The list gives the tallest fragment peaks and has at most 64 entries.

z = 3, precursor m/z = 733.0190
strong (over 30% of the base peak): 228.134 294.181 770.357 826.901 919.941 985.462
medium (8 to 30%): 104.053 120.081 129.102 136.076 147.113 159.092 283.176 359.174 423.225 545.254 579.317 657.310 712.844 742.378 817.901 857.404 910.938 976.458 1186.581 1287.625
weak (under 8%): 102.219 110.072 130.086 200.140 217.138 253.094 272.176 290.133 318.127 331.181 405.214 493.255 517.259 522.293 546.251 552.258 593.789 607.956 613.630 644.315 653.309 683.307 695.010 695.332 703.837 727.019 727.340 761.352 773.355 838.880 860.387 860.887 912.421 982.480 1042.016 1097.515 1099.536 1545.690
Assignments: 147.113 is y1 +K; 294.181 is y2 +F; 423.225 is y3 +E; 522.293 is y4 +V; 579.317 is y5 +G; 742.378 is y6 +Y; 857.404 is y7 +D; 493.255 is y8^2 +K; 1099.536 is y9 +N; 1186.581 is y10 +S; 593.789 is y10^2; 1287.625 is y11 +T; 644.315 is y11^2; 712.844 is y12^2 +H; 770.357 is y13^2 +D; 826.901 is y14^2 +L; 919.941 is y15^2 +W; 985.462 is y16^2 +M; 657.310 is y16^3; 228.134 is b3 +GGL; 359.174 is b4 +M; 545.254 is b5 +W; 129.102 is y1-H2O; 130.086 is y1-NH3; 405.214 is y3-H2O; 703.837 is y12-H2O^2; 761.352 is y13-H2O^2; 817.901 is y14-H2O^2; 910.938 is y15-H2O^2; 976.458 is y16-H2O^2; 200.140 is a3; 331.181 is a4; 517.259 is a5; 727.019 is prec-H2O^3; 727.340 is prec-NH3^3; 253.094 is int(DH); 290.133 is int(MW-CO); 318.127 is int(MW); 552.258 is int(WLDH); 104.053 is imm. M; 110.072 is imm. H; 120.081 is imm. F; 136.076 is imm. Y; 159.092 is imm. W
Sequence: GGLMWLDHTSNKDYGVEFK
Posterior probability: 99%
Formula: C99H145N25O30S; Precursor error: +1.9 ppm; Intensity explained: 88%; Backbone bonds with an ion: 16 of 18; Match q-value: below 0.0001; From protein: Tat (Twin-arginine translocation) pathway signal sequence domain protein (Celly_2589, F0RIR2); Protein positions: 114-132; Protein's organism: Cellulophaga lytica; Residues whose order the peaks leave open: G1-L3

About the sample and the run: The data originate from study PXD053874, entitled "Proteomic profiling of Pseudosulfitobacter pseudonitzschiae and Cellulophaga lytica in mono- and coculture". Species listed for the study: Cellulophaga lytica and Pseudosulfitobacter pseudonitzschiae. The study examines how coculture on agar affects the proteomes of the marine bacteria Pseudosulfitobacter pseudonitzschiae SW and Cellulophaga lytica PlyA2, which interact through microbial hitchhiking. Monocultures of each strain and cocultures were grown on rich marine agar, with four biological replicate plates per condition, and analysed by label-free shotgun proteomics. Sample details: material: cells from agar colonies; medium: RMAR agar (1.2% agar). enzyme=trypsin. The mass spectrometer used was Orbitrap Exploris 480, with HCD as the fragmentation method.